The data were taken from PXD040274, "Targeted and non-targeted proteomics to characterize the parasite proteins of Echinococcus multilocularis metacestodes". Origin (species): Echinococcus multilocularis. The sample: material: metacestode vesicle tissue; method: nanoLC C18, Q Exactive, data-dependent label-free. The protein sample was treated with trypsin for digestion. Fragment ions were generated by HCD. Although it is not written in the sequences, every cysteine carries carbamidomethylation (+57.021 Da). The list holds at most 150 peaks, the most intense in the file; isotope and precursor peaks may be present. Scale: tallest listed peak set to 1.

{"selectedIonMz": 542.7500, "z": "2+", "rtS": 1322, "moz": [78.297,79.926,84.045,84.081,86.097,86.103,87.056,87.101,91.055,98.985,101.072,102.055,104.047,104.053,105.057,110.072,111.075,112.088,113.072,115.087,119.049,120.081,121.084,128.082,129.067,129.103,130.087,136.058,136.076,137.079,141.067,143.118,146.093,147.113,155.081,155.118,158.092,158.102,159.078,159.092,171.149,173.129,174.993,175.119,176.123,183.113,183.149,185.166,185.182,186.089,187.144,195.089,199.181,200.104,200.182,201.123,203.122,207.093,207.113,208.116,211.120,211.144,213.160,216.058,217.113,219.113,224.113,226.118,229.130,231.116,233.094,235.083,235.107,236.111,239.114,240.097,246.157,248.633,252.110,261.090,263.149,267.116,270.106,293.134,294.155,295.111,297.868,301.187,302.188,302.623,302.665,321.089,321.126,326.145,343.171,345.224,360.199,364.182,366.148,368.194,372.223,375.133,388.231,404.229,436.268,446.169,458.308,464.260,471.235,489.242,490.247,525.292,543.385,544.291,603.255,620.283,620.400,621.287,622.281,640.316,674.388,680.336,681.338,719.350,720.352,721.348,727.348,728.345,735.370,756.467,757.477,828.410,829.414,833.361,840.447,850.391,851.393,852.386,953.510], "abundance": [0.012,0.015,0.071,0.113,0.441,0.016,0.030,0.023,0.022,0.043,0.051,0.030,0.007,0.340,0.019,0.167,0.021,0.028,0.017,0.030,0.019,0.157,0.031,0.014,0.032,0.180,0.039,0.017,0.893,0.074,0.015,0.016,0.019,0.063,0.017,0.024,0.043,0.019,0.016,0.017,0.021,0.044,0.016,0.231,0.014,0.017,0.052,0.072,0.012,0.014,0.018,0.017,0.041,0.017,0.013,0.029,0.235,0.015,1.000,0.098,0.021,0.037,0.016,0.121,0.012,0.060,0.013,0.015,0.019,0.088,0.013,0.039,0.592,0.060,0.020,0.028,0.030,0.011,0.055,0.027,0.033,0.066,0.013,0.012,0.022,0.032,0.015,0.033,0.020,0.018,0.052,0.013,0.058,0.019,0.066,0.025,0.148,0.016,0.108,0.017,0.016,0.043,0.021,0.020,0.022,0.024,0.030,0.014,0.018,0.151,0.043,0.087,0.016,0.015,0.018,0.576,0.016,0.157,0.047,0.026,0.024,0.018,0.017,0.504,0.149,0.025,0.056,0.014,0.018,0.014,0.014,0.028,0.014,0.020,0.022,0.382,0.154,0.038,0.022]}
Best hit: AYMVMENAR
P(correct): 99%
Modified residues: none
Molecular formula: C45H73N13O14S2
Calculated monoisotopic mass: 1083.4841 Da
Explained intensity: 65%
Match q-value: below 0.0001
From protein: Fimbrin (EmuJ_000786800, A0A068Y664)
Position in protein: 325-333
Order taken from the database: A1-Y2
Marked peaks:
175.119 → y1+ +R
246.157 → y2+ +A
360.199 → y3+ +N
489.242 → y4+ +E
620.283 → y5+ +M
719.350 → y6+ +V
850.391 → y7+ +M
235.107 → b2+ +AY
366.148 → b3+ +M
158.092 → y1-NH3+
229.130 → y2-NH3+
343.171 → y3-NH3+
471.235 → y4-H2O+
603.255 → y5-NH3+
833.361 → y7-NH3+
207.113 → a2+
186.089 → int(NA)
203.122 → int(MV-CO)
231.116 → int(MV)
233.094 → int(ME-CO)
261.090 → int(ME)
267.116 → int(YM-CO)
295.111 → int(YM)
375.133 → int(MEN)
446.169 → int(MENA)
84.045 → imm(E-H2O)
87.056 → imm(N)
102.055 → imm(E)
104.053 → imm(M)
112.088 → imm(R-NH3)
136.076 → imm(Y)
105.057 → imm(M) isotope
137.079 → imm(Y) isotope
176.123 → y1+ isotope
208.116 → a2+ isotope
236.111 → b2+ isotope
490.247 → y4+ isotope
621.287 → y5+ isotope
720.352 → y6+ isotope
851.393 → y7+ isotope
Looks chimeric with: IVNHPILISDHNVR, charge 3, m/z 542.97; its peaks: b2+ 213.160, y3+ 388.231, b4+ 464.260, y4+ 525.292, y5+ 640.316, y6+ 727.348, y8+ 953.510